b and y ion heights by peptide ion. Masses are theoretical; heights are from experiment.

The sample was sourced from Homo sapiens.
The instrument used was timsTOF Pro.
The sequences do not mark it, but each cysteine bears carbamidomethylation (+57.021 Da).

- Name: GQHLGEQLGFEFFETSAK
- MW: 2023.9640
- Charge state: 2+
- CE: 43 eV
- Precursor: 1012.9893
ProductMz & rel_int & ion \\
323.146 & 100 & b3 \\
406.230 & 84 & y4 \\
436.230 & 52 & b4 \\
493.252 & 61 & b5 \\
535.272 & 37 & y5 \\
622.294 & 49 & b6 \\
682.341 & 30 & y6 \\
750.353 & 45 & b7 \\
863.437 & 76 & b8 \\
920.458 & 74 & b9 \\
1162.542 & 48 & y10 \\
1532.727 & 74 & y13 \\

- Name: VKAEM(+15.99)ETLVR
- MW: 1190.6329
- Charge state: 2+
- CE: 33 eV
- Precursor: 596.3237
ProductMz & rel_int & ion \\
228.171 & 38 & b2 \\
299.208 & 21 & b3 \\
387.271 & 30 & y3 \\
428.250 & 39 & b4 \\
488.319 & 45 & y4 \\
575.286 & 22 & b5 \\
617.362 & 35 & y5 \\
764.397 & 39 & y6 \\
805.376 & 5 & b7 \\
893.440 & 86 & y7 \\
918.460 & 10 & b8 \\
964.477 & 100 & y8 \\
1092.572 & 32 & y9 \\

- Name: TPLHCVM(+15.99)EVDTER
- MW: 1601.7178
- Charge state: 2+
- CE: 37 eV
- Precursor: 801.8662
ProductMz & rel_int & ion \\
304.162 & 37 & y2 \\
312.192 & 20 & b3 \\
405.209 & 70 & y3 \\
449.251 & 100 & b4 \\
520.236 & 45 & y4 \\
609.281 & 39 & b5 \\
619.305 & 24 & y5 \\
708.350 & 15 & b6 \\
748.347 & 39 & y6 \\
895.383 & 35 & y7 \\
984.428 & 38 & b8 \\
994.451 & 25 & y8 \\
1083.496 & 33 & b9 \\
1154.482 & 17 & y9 \\
1198.523 & 8 & b10 \\
1291.541 & 37 & y10 \\
1428.613 & 7 & b12 \\

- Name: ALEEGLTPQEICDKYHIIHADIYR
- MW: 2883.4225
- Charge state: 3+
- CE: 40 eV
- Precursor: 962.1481
ProductMz & rel_int & ion \\
314.171 & 71 & b3 \\
443.214 & 33 & b4 \\
451.266 & 43 & y3 \\
500.235 & 33 & b5 \\
566.293 & 17 & y4 \\
613.319 & 52 & b6 \\
637.330 & 24 & y5 \\
714.367 & 34 & b7 \\
714.891 & 58 & y11 2+ \\
772.404 & 43 & y12 2+ \\
774.389 & 28 & y6 \\
852.420 & 39 & y13 2+ \\
887.473 & 16 & y7 \\
908.962 & 43 & y14 2+ \\
973.483 & 28 & y15 2+ \\
999.485 & 30 & b17 2+ \\
1000.557 & 7 & y8 \\
1037.512 & 24 & y16 2+ \\
1056.027 & 14 & b18 2+ \\
1068.521 & 40 & b10 \\
1086.039 & 100 & y17 2+ \\
1136.563 & 43 & y18 2+ \\
1181.605 & 45 & b11 \\
1193.105 & 14 & y19 2+ \\
1217.589 & 26 & b21 2+ \\
1221.615 & 57 & y20 2+ \\
1286.137 & 32 & y21 2+ \\
1300.680 & 17 & y10 \\
1350.658 & 15 & y22 2+ \\
1355.663 & 35 & b23 2+ \\

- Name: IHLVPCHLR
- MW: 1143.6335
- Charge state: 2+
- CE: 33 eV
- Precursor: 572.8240
ProductMz & rel_int & ion \\
251.150 & 34 & b2 \\
364.234 & 85 & b3 \\
425.262 & 9 & y3 \\
463.303 & 8 & b4 \\
585.293 & 14 & y4 \\
682.345 & 100 & y5 \\
720.386 & 7 & b6 \\
781.414 & 78 & y6 \\
857.445 & 10 & b7 \\
894.498 & 72 & y7 \\
970.529 & 8 & b8 \\
1031.557 & 2 & y8 \\